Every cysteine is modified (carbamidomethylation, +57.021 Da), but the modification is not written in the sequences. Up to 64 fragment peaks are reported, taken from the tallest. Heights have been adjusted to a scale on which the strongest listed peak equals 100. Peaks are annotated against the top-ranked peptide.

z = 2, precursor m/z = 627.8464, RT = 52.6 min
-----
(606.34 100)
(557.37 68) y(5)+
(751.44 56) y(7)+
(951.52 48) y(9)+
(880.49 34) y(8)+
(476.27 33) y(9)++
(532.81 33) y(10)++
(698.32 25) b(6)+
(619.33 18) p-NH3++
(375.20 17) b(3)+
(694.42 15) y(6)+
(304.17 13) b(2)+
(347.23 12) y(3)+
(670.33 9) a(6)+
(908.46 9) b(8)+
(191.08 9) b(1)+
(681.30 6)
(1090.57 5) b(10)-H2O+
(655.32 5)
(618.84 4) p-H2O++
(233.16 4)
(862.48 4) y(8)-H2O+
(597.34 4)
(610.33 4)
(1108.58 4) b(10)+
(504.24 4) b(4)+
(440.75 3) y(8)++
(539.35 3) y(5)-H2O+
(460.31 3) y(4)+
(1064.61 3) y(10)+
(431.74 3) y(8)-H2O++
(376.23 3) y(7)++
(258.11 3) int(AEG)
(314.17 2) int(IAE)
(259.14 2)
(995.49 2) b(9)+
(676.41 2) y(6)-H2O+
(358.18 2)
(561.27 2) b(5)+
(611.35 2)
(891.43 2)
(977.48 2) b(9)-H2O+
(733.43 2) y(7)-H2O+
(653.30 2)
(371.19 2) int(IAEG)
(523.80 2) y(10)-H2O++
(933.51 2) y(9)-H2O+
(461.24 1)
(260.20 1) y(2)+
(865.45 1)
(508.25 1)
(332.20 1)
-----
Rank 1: [Carbamyl]-FIAEGHPLSLK
Assignment confidence: 80%
Observed mass: 1253.678 Da

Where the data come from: The proteins had been digested by trypsin. The instrument was LTQ Orbitrap, and the fragmentation method was CID.